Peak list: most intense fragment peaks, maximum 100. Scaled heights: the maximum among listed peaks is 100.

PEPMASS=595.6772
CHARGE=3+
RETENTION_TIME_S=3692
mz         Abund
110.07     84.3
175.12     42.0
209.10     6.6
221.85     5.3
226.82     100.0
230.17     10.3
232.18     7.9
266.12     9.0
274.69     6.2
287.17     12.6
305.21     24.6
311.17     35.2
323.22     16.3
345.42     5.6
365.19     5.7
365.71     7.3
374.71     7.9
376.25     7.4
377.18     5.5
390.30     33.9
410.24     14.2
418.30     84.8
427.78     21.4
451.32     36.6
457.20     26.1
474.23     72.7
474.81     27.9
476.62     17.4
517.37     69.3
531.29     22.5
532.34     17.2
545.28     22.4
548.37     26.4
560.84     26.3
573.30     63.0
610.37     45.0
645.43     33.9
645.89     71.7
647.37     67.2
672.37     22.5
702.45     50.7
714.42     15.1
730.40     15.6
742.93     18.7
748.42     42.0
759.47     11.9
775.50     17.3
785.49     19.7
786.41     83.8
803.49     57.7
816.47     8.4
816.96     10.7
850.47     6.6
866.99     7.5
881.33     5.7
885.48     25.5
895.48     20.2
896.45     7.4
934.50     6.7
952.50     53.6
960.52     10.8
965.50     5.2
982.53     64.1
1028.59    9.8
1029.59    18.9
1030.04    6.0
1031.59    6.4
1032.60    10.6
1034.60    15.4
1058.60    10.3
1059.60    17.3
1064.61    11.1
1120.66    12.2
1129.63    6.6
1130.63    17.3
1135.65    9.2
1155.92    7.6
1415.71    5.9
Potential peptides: {"[TMTpro]-IVQGTPVNVVPSDR": "99%"}
Modified residues: a TMTpro tag on the N-terminus
Mass error: -1.1 ppm
Share of listed intensity explained: 44%
Bonds covered: 12 of 13
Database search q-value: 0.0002
From protein: Large Ala/Glu-rich protein (Bd1169, Q6MNR9)
Protein's organism: Bdellovibrio bacteriovorus
Observed mass: 1784.010 Da
Fragment assignments: 175.12 y1, 305.21 intact tag, 311.17 internal PVN, 377.18 y3, 390.30 a1, 410.24 internal PVNV, 418.30 b1, 457.20 y4-NH3, 474.23 y4, 517.37 b2, 573.30 y5, 645.43 b3, 672.37 y6, 702.45 b4, 775.50 a5, 785.49 b5-H2O, 786.41 y7, 803.49 b5, 885.48 y8, 965.50 y9-NH3, 982.53 y9
Likely co-fragmented peptide: [TMTpro]-INDTFGHAVGDEVIK[TMTpro]R (4+), giving 532.34 b2, 647.37 b3, 748.42 b4, 895.48 b5, 952.50 b6, 1120.66 y7

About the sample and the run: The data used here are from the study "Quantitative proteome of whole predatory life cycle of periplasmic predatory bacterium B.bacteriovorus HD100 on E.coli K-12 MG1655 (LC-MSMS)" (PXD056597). Organism: Bdellovibrio bacteriovorus HD100. Sample details: strain: HD100 and K-12 MG1655; material: cell pellet; genotype: wild type; medium: Ca/HEPES buffer. Enzyme: trypsin. The experiment used Orbitrap Fusion Lumos as its mass spectrometer.